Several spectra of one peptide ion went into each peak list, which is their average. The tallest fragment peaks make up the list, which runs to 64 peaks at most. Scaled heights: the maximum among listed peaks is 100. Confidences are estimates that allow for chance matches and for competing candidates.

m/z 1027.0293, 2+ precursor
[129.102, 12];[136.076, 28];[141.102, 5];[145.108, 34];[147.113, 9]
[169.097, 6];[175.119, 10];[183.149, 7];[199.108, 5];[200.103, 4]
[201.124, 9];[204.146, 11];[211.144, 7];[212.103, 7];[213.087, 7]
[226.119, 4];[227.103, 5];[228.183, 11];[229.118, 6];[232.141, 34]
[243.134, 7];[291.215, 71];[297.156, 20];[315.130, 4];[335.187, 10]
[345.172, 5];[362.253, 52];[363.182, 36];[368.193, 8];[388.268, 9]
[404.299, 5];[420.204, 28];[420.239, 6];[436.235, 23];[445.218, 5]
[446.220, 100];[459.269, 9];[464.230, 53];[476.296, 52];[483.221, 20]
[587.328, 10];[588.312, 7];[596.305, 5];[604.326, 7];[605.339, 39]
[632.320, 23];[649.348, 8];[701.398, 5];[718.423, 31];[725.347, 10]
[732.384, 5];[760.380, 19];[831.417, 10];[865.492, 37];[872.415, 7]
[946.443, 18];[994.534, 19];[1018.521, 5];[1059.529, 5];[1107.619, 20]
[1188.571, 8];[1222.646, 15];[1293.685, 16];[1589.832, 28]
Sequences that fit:
- [iTRAQ4plex]-SMTPAQADLEFLENAK[iTRAQ4plex]	confident
Modifications: an iTRAQ 4-plex tag on the N-terminus and an iTRAQ 4-plex tag on K16; Molecular formula: C84[13C]6H145N21[15N]2O29S; Residues whose order the peaks leave open: P4-A5
Fragment assignments:
ion	m/z
internal-PA-28	141.102
whole tag	145.108
internal-PA	169.097
internal-TP	199.108
internal-AQ	200.103
internal-DL-28	201.124
a1	204.146
internal-DL	229.118
b1	232.141
internal-LE	243.134
y1	291.215
internal-PAQ	297.156
internal-QAD	315.130
a2	335.187
b2-18	345.172
y2	362.253
b2	363.182
internal-PAQA	368.193
a3	436.235
b3-18	446.220
y3-17	459.269
b3	464.230
y3	476.296
internal-PAQAD	483.221
y4-18	587.328
y4-17	588.312
internal-PAQADL	596.305
a5	604.326
y4	605.339
b5	632.320
y5-17	701.398
y5	718.423
a6	732.384
b6	760.380
b7	831.417
y6	865.492
b8	946.443
y7	994.534
p-17^2+	1018.521
b9	1059.529
y8	1107.619
b10	1188.571
y9	1222.646
y10	1293.685
y13	1589.832

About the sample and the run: This one is from Plasmodium falciparum. Fragmentation method: HCD.